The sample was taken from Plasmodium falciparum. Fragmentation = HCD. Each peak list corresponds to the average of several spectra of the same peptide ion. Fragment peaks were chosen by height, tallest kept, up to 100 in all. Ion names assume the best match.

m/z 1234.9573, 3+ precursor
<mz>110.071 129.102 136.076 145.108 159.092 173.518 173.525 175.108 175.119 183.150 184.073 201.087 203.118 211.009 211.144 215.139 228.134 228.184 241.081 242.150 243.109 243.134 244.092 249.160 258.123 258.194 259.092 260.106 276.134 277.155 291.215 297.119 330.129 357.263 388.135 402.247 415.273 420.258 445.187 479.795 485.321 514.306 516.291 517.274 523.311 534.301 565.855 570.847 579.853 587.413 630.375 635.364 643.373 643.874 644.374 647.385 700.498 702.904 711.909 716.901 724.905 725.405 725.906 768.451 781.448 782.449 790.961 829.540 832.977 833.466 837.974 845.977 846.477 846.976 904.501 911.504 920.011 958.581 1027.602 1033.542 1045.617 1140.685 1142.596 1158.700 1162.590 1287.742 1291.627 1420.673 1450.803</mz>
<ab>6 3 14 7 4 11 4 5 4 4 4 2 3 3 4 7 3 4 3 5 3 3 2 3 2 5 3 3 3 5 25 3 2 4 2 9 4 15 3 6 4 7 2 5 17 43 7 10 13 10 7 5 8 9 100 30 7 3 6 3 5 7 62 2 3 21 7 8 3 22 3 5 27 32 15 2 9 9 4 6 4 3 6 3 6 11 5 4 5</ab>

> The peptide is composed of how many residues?
27 residues.

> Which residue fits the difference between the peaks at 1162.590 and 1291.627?
Difference 129.037, in line with glutamate (E) (residue mass 129.043).

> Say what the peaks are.
- 291.22: y1
- 420.26: y2
- 534.30: y3
- 647.39: y4
- 833.47: y5
- 904.50: y6
- 1033.54: y7
- 517.27: y7 2+
- 1162.59: y8
- 1291.63: y9
- 1420.67: y10
- 587.41: b3
- 700.50: b4
- 829.54: b5
- 415.27: b5 2+
- 958.58: b6
- 479.80: b6 2+
- 1045.62: b7
- 523.31: b7 2+
- 1158.70: b8
- 579.85: b8 2+
- 1287.74: b9
- 644.37: b9 2+
- 1450.80: b10
- 725.91: b10 2+
- 782.45: b11 2+
- 846.48: b12 2+
- 920.01: b13 2+
- 402.25: y2-H2O
- 516.29: y3-H2O
- 1027.60: b7-H2O
- 514.31: b7-H2O 2+
- 1140.69: b8-H2O
- 570.85: b8-H2O 2+
- 635.36: b9-H2O 2+
- 716.90: b10-H2O 2+
- 911.50: b13-NH3 2+
- 201.09: internal AE
- 215.14: internal LE-CO
- 228.13: internal IN
- 241.08: internal EE-H2O
- 242.15: internal LQ
- 243.11: internal QN
- 243.13: internal LE
- 244.09: internal NE
- 249.16: internal YL-CO
- 258.12: internal AW
- 259.09: internal EE
- 260.11: internal MQ
- 276.13: internal QF
- 277.16: internal YL
- 330.13: internal AEE
- 388.14: internal EEE
- 445.19: internal MQNA
- 136.08: imm Y
- 159.09: imm W
- 145.11: whole tag
- 846.98: b12 2+ isotope

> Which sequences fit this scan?
#1 [iTRAQ4plex]-GLK[iTRAQ4plex]LEESLEYLQFMQNAEEEEAWINEK[iTRAQ4plex] (confidence 99%)

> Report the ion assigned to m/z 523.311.
m/z 523.311 = b7 2+; the first 7 residues (GLKLEES), charge 2+.